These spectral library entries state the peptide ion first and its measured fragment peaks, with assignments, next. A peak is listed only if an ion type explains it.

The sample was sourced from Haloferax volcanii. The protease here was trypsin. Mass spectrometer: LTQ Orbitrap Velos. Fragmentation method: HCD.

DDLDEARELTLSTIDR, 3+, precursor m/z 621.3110
175.119 = 1000 <y1> | 203.067 = 580 <a2> | 215.140 = 241 <int. LT> | 231.062 = 699 <b2> | 273.119 = 253 <y2-NH3> | 486.263 = 224 <y4-H2O> |
504.284 = 272 <y4> | 591.308 = 962 <y5> | 637.860 = 544 <y11 2+> | 702.383 = 604 <y12 2+> | 704.393 = 423 <y6> | 750.904 = 208 <y13-H2O 2+> |
759.894 = 717 <y13 2+> | 805.448 = 392 <y7> | 916.412 = 264 <a8> | 944.410 = 277 <b8> | 1141.515 = 205 <b10-NH3>
Est. probability: 99%

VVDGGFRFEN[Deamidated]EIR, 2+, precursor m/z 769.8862
112.087 = 65 <R-NH3 immonium> | 120.081 = 193 <F immonium> | 158.093 = 135 <y1-NH3> | 171.150 = 577 <a2> | 175.119 = 707 <y1> | 199.145 = 138 <b2> |
230.077 = 39 <int. DGG> | 271.177 = 144 <y2-NH3> | 288.204 = 1000 <y2> | 329.145 = 56 <int. VDGG> | 377.145 = 36 <int. DGGF> | 399.237 = 65 <y3-H2O> |
400.219 = 41 <y3-NH3> | 417.247 = 790 <y3> | 474.233 = 34 <y7-NH3 2+> | 514.267 = 71 <y4-H2O> | 515.248 = 45 <y4-NH3> | 532.274 = 269 <y4> |
604.795 = 41 <y10-NH3 2+> | 613.304 = 747 <y10 2+> | 661.318 = 108 <y5> | 731.389 = 81 <b7> | 760.884 = 39 <parent-H2O 2+> | 808.388 = 207 <y6> |
947.469 = 82 <y7-NH3> | 979.503 = 123 <a9> | 1007.501 = 104 <b9> | 1094.545 = 42 <a10> | 1122.526 = 540 <b10> | 1208.575 = 145 <y10-NH3> |
1223.573 = 64 <a11> | 1251.567 = 267 <b11> | 1323.603 = 249 <y11-NH3> | 1422.666 = 54 <y12-NH3> | 1423.675 = 57 <y12-NH3 isotope>
Est. probability: 99%